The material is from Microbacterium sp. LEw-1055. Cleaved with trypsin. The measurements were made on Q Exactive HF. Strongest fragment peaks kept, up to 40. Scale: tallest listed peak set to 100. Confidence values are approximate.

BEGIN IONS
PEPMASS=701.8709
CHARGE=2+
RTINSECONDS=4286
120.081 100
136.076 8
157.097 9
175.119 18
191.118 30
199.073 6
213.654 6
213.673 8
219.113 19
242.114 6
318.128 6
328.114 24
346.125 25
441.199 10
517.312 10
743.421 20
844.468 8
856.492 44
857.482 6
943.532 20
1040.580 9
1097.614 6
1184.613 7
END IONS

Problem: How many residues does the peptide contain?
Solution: The peptide has 14 residues.

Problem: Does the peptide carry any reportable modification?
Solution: No modification to report.

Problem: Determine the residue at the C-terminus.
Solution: R, arginine.

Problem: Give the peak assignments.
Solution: {"120.081": "immonium F", "856.492": "y8", "191.118": "a2", "943.532": "y9", "219.113": "b2", "175.119": "y1", "517.312": "y5", "1040.580": "y10", "1184.613": "y12", "1097.614": "y11", "242.114": "SGP internal"}

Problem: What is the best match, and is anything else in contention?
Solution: FASGPSPELAALSR 99%

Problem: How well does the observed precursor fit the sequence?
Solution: m/z (calc) = 701.8699; error = +1.4 ppm.